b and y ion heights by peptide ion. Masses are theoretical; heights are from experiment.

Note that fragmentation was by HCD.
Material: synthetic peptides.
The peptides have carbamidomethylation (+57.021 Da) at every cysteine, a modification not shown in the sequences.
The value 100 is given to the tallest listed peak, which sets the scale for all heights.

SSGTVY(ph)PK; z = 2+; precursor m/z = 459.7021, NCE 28
147.113(22) [y1]
175.071(48) [b2]
232.093(2) [b3]
244.166(47) [y2]
293.635(2) [y4^2]
333.140(3) [b4]
344.159(6) [y5^2]
487.195(45) [y3]
586.264(49) [y4]
687.311(26) [y5]
744.333(100) [y6]
831.365(12) [y7]

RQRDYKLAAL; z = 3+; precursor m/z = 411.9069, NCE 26
132.102(32) [y1]
203.139(18) [y2]
221.138(1) [b3^2]
278.651(12) [b4^2]
360.183(1) [b5^2]
424.230(13) [b6^2]
480.772(21) [b7^2]
516.291(79) [b8^2]
551.809(100) [b9^2]
556.295(3) [b4]
719.358(1) [b5]

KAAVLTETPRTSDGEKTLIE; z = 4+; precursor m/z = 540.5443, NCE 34
148.060(100) [y1]
200.139(5) [b2]
261.145(8) [y2]
271.176(5) [b3]
370.245(17) [b4]
483.329(12) [b5]
562.300(1) [b16^3]
584.377(1) [b6]
595.983(5) [b17^3]
603.371(1) [y5]
628.354(6) [b12^2]
633.678(7) [b18^3]
671.372(1) [b19^3]
673.352(7) [y12^2]
685.867(3) [b13^2]
713.419(4) [b7]
723.875(3) [y13^2]
778.899(9) [b15^2]
788.397(5) [y14^2]
842.947(7) [b16^2]
893.471(2) [b17^2]

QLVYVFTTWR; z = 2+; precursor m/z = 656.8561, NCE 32
175.119(11) [y1]
242.150(37) [b2]
341.218(31) [b3]
361.198(5) [y2]
462.246(7) [y3]
504.282(3) [b4]
563.294(24) [y4]
710.362(92) [y5]
809.430(61) [y6]
972.494(100) [y7]
1071.562(78) [y8]
1184.646(4) [y9]

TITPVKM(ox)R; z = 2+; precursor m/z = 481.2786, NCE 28
175.119(9) [y1]
215.139(65) [b2]
275.163(2) [y4^2]
316.187(26) [b3]
322.154(2) [y2]
323.689(39) [y5^2]
374.213(100) [y6^2]
430.755(4) [y7^2]
450.249(6) [y3]
549.318(5) [y4]
646.370(100) [y5]
747.418(83) [y6]